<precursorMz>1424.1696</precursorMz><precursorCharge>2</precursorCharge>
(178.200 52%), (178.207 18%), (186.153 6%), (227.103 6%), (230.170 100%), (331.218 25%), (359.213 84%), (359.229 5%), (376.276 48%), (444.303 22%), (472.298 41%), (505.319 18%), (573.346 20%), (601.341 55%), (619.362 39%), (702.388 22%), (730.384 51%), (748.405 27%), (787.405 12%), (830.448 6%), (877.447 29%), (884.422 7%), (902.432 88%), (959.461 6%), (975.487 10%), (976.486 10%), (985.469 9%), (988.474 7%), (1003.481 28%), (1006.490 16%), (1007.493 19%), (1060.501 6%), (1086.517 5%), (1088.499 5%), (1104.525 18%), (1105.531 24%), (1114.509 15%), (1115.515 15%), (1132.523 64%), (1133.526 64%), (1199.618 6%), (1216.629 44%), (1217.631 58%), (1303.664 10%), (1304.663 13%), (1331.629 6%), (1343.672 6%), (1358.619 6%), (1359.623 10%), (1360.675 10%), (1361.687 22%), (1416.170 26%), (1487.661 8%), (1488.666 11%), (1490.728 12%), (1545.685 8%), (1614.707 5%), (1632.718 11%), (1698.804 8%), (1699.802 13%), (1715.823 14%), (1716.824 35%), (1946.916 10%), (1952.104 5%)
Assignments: 376.276 = y1 +K(tmt); 505.319 = y2 +E; 619.362 = y3 +N; 748.405 = y4 +E; 877.447 = y5 +E; 1006.490 = y6 +E; 1216.629 = y8 +PL; 1303.664 = y9 +S; 1360.675 = y10 +G; 1715.823 = y13 +PEE; 359.213 = b1 +(tmt)-E; 472.298 = b2 +I; 601.341 = b3 +E; 730.384 = b4 +E; 787.405 = b5 +G; 902.432 = b6 +D; 1003.481 = b7 +T; 1132.523 = b8 +E; 1358.619 = b10 +PE; 1487.661 = b11 +E; 988.474 = y6-H2O; 1698.804 = y13-NH3; 884.422 = b6-H2O; 985.469 = b7-H2O; 1114.509 = b8-H2O; 331.218 = a1; 444.303 = a2; 573.346 = a3; 702.388 = a4; 975.487 = a7; 1104.525 = a8; 227.103 = int EP; 230.170 = intact tag; 976.486 = a7 M+1; 1007.493 = y6 M+1; 1105.531 = a8 M+1; 1115.515 = b8-H2O M+1; 1133.526 = b8 M+1; 1217.631 = y8 M+1; 1304.663 = y9 M+1; 1359.623 = b10 M+1; 1488.666 = b11 M+1; 1699.802 = y13-NH3 M+1
Top hit: (tmt)-EIEEGDTEPEEGSPLEEENEK(tmt)
Match probability: 99%
PTMs: a TMT 6/10/11-plex tag on the N-terminus and a TMT 6/10/11-plex tag on K21
Molecular formula: C113[13C]8H189N25[15N]2O51
Monoisotopic mass: 2846.3235 Da
Precursor error: +0.4 ppm
Matched intensity: 82%
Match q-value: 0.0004

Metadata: Source species: Mus musculus. The sample: run type: fraction series; material: liver; genotype: Hlcs floxed; time: 24 h fasted; tmt mix: eGFP-injected control and iCre-injected Hlcs liver knockout; fraction: 21. The peptides come from proteins digested with trypsin. The peptide ions were fragmented by HCD; the mass spectrometer was Orbitrap Fusion Lumos.